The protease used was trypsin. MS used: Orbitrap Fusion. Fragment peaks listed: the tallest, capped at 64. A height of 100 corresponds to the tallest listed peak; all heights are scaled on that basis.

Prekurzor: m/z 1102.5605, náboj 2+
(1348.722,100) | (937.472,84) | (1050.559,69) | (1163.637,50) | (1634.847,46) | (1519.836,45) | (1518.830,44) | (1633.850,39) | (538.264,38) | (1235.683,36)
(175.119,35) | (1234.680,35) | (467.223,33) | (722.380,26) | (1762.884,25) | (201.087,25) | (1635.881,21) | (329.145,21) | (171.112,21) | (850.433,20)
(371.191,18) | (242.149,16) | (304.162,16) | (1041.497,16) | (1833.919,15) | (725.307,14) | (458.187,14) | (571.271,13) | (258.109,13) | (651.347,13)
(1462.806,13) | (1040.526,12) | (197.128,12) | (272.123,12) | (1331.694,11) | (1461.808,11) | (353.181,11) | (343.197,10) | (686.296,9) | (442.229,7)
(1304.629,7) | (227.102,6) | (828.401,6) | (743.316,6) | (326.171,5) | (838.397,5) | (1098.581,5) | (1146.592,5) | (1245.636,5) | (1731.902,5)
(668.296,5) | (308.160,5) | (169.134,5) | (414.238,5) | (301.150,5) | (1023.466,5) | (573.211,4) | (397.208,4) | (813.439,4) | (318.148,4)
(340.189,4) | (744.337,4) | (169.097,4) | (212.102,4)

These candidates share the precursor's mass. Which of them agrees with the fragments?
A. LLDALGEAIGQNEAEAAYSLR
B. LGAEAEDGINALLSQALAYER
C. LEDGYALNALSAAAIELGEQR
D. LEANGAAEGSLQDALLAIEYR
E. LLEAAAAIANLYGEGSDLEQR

(B)
Tally of matched b and y ions: 1 for A, 25 for B, 1 for C, 3 for D and 1 for E.

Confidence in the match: 0.99
Annotation: 171.112: b2 | 175.119: y1 | 201.087: internal-AE | 242.149: b3 | 258.109: internal-GAE | 272.123: internal-AEA | 304.162: y2 | 329.145: internal-GAEA | 343.197: a4 | 353.181: b4-H2O | 371.191: b4 | 442.229: b5 | 467.223: y3 | 538.264: y4 | 571.271: b6 | 651.347: y5 | 668.296: b7-H2O | 686.296: b7 | 722.380: y6 | 725.307: b8-H2O | 743.316: b8 | 838.397: b9-H2O | 850.433: y7 | 937.472: y8 | 1023.466: b11-H2O | 1041.497: b11 | 1050.559: y9 | 1163.637: y10 | 1234.680: y11 | 1235.683: y11 M+1 | 1331.694: y12-NH3 | 1348.722: y12 | 1461.808: y13 | 1462.806: y13 M+1 | 1518.830: y14 | 1519.836: y14 M+1 | 1633.850: y15 | 1634.847: y15 M+1 | 1762.884: y16 | 1833.919: y17